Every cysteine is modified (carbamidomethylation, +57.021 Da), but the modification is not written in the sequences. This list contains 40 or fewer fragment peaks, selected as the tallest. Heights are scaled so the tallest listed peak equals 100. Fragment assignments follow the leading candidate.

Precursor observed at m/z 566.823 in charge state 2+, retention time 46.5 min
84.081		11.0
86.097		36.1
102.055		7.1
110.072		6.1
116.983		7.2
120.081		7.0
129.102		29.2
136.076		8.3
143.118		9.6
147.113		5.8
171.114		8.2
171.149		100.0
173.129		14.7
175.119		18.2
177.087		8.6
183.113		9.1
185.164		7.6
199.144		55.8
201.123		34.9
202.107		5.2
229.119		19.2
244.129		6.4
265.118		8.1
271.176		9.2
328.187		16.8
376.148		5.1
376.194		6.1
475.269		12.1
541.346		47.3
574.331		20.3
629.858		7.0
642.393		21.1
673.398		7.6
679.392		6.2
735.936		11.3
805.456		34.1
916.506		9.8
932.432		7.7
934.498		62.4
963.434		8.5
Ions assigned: 175.12 [y_1+ +R], 541.35 [y_5+], 271.18 [y_5++], 642.39 [y_6+ +T], 805.46 [y_7+ +Y], 934.50 [y_8+ +E], 199.14 [b_2+ +VV], 328.19 [b_3+ +E], 171.15 [a_2+], 143.12 [internal VA-CO], 171.11 [internal VA], 201.12 [internal VE-CO], 229.12 [internal VE], 265.12 [internal YT], 102.06 [imm E], 136.08 [imm Y]
Top candidate: VVEYTPVAVR
ID confidence: secure, 99%
Molecular formula: C52H85N13O15
Monoisotopic mass: 1131.6288 Da
Explained intensity: 64%
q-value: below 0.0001

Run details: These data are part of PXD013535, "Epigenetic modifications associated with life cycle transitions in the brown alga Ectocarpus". Origin (species): Ectocarpus siliculosus. Conditions of this sample: strain: Ec32; material: histones from isolated nuclei; extract: acid-extracted histones, SDS-PAGE gel band, protease digest. Protein cleavage by trypsin. How were the spectra acquired? On Q Exactive HF-X, using HCD.